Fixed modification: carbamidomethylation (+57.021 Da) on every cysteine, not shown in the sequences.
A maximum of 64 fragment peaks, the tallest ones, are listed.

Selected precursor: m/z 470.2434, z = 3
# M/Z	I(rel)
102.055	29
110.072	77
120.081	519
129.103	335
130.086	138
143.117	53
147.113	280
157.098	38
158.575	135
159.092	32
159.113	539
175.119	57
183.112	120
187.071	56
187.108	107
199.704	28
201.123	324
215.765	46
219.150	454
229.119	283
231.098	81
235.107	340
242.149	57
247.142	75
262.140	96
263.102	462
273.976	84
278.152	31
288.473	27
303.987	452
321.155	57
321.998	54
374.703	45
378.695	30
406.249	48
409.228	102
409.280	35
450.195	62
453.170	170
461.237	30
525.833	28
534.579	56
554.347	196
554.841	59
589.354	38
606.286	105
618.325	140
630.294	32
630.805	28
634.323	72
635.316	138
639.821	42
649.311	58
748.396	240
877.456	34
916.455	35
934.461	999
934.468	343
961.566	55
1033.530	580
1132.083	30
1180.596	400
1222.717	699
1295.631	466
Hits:
- IDFVGELNDKMK (prob. 0.99)
Calculated monoisotopic mass: 1407.7068 Da | Precursor error: +1.1 ppm | Intensity explained: 39% | Precursor neutral mass: 1407.708 Da | Residues whose order the peaks leave open: N8-D9
Labelled peaks: y1 +K (147.113) | y2 +M (278.152) | y3 +K (406.249) | y5 +ND (635.316) | y6 +L (748.396) | y6^2 (374.703) | y7 +E (877.456) | y8 +G (934.468) | y9 +V (1033.530) | y10 +F (1180.596) | y11 +D (1295.631) | b2 +ID (229.119) | y1-H2O (129.103) | y1-NH3 (130.086) | y8-H2O (916.455) | a2 (201.123) | immonium E (102.055) | immonium F (120.081)

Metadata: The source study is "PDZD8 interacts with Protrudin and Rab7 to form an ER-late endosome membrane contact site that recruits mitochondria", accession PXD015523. The material is from Homo sapiens. The study identifies interaction partners of the ER protein PDZD8 and of Protrudin (ZFYVE27) to characterise an ER–late endosome membrane contact site. Endogenous proteins were immunoprecipitated from crosslinked HCT116 cells with anti-PDZD8 or anti-Protrudin antibodies, or without antibody as control, in three biological replicates each, and analysed by label-free mass spectrometry. The sample: strain: HCT116; material: cells; treatment: DSP crosslinking; extract: immunoprecipitation, on-bead tryptic digest. The protease here was trypsin. The instrument was Q Exactive Plus. The peak lists were processed by MaxQuant, which moves fragments of known charge to their 1+ m/z.